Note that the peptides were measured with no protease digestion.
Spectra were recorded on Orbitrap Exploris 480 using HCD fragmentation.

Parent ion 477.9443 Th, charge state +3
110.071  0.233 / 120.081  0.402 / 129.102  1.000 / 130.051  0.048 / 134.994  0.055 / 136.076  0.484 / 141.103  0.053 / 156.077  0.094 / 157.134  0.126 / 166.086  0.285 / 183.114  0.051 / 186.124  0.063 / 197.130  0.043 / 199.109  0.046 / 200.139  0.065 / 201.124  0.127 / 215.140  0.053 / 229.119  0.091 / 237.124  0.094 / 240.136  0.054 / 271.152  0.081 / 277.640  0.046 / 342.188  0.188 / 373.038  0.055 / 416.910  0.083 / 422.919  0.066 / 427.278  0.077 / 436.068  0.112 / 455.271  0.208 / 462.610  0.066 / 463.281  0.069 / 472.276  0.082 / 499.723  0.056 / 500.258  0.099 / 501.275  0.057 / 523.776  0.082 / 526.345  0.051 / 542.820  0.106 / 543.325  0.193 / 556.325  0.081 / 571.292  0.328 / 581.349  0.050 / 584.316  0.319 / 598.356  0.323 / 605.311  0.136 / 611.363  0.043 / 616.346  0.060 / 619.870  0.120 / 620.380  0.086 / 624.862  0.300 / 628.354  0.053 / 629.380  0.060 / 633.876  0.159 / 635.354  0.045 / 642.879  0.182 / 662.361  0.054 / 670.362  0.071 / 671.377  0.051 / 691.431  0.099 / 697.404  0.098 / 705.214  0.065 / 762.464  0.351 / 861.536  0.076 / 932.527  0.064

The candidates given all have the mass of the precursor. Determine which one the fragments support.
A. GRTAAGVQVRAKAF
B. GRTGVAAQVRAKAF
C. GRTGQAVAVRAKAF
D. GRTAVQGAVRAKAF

C fits best. Totals of matched b and y ions: 6 for A, 6 for B, 11 for C and 8 for D.

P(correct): 0.99
Peak annotations:
mz,ion
166.09,y1
237.12,y2
183.11,y3++
691.43,y6
762.46,y7
861.54,y8
500.26,b5
571.29,b6
670.36,b7
598.36,b12++
633.88,b13++
277.64,b6-NH3++
624.86,b13-H2O++
472.28,precursor-NH3+++
427.28,int. RAKA
120.08,imm. F